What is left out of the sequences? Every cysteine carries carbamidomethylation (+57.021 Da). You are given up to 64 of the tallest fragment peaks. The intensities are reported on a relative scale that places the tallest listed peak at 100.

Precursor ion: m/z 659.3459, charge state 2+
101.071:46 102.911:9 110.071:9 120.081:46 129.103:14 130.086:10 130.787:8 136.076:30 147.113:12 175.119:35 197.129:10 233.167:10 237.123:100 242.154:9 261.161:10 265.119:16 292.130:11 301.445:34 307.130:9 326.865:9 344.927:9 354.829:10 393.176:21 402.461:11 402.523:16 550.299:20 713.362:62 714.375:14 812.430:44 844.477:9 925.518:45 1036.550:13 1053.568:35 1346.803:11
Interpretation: TYQLVYFLDR
Assignment confidence: almost certain
Modifications: none; Chemical formula: C63H92N14O17; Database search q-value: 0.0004; Precursor neutral mass: 1316.677 Da; Order not shown by the fragments: T1-Y2, F7-D9
Annotation: {"237.123": "a2", "713.362": "y5", "120.081": "imm. F", "101.071": "imm. Q", "925.518": "y7", "812.430": "y6", "1053.568": "y8", "175.119": "y1", "136.076": "imm. Y", "393.176": "b3", "550.299": "y4", "265.119": "b2", "1036.550": "y8-NH3", "292.130": "YQ internal", "261.161": "FL internal", "233.167": "FL-CO internal"}

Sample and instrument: Species sampled: Sus scrofa domesticus. Digestion protease: trypsin. The measurements used Q Exactive HF as the mass spectrometer and HCD for fragmentation.